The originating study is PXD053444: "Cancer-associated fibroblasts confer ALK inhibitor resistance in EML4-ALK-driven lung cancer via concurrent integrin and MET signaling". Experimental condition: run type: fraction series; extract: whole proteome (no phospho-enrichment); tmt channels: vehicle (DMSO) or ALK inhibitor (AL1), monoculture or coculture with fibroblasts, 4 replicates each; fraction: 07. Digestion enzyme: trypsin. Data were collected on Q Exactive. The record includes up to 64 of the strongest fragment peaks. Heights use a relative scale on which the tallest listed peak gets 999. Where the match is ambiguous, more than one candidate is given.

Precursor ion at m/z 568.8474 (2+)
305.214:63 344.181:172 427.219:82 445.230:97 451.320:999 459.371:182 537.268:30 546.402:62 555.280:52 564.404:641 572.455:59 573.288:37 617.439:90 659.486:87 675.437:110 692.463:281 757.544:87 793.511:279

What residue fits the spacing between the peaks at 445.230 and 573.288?
A difference of 128.058 is observed; it matches glutamine (Q), residue mass 128.059.

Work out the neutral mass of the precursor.
The neutral mass is 1135.680 Da, from (m/z − 1.00728) × 2.

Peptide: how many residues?
7 residues long.

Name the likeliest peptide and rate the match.
TELTQIK[+304.2071], probability 98%

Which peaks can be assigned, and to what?
451.32: y1 | 564.40: y2 | 692.46: y3 | 793.51: y4 | 344.18: b3 | 675.44: y3-NH3 | 445.23: b4 | 427.22: b4-H2O | 305.21: whole tag | 555.28: b5-H2O | 573.29: b5

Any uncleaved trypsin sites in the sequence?
Count: 0.

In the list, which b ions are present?
b3, b4 and b5.

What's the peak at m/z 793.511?
Assignment for m/z 793.511: y4, i.e. the last 4 residues (TQIK), charge 1+.